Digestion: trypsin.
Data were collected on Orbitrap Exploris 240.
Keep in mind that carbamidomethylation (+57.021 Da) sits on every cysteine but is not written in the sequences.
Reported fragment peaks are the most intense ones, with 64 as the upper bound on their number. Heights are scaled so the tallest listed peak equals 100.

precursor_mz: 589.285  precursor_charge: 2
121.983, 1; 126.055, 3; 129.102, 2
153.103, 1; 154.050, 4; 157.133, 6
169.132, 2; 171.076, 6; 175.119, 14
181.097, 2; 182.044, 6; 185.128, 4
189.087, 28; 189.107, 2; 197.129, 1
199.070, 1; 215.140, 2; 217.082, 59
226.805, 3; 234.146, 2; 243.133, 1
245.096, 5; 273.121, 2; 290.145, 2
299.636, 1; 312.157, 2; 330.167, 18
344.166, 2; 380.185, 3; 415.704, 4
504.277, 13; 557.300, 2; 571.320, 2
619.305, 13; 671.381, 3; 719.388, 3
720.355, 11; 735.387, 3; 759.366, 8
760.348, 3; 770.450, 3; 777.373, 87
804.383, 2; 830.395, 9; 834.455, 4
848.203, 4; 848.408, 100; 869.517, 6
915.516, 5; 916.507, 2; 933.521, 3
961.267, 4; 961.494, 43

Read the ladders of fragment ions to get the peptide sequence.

The precursor at m/z 589.285, charge 2+, has a neutral mass of 1176.555 Da.

y ions read from the C-terminal end; the starting point is water plus a proton (19.018):
y1 175.119: +156.101 = R
y2 290.145: +115.026 = D
y4 504.277: +214.132 = possibly L/I + T (order not shown)
y5 619.305: +115.028 = D
y6 720.355: +101.050 = T
y7 777.373: +57.018 = G
y8 848.408: +71.035 = A
y9 961.494: +113.086 = L/I
MH+ exceeds the last y ion by 216.07, corresponding to possibly D + T, or E + S (order not shown)

For the b series, read from the N-terminus and start from a proton (1.007):
b2 217.082: +216.075 = possibly D + T, or E + S (order not shown)
b3 330.167: +113.085 = L/I

These steps get as far as <216.075>LAGTD<214.132>DR, leaving the gaps open. Any L could be I.

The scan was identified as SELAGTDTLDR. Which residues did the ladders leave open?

Gap 216.075 -> SE (216.075)
Gap 214.132 -> TL (214.132)
Whole peptide: calculated 1176.562 Da, measured 1176.555.

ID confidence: probable, 90%
Matched peaks: 175.119 is y(1); 290.145 is y(2); 504.277 is y(4); 619.305 is y(5); 720.355 is y(6); 777.373 is y(7); 848.408 is y(8); 961.494 is y(9); 217.082 is b(2); 330.167 is b(3); 273.121 is y(2)-NH3; 759.366 is y(7)-H2O; 760.348 is y(7)-NH3; 380.185 is y(7)-H2O++; 830.395 is y(8)-H2O; 415.704 is y(8)-H2O++; 199.070 is b(2)-H2O; 312.157 is b(3)-H2O; 189.087 is a(2); 157.133 is LA-CO internal; 185.128 is LA internal; 197.129 is TL-H2O internal; 215.140 is TL internal; 243.133 is EL internal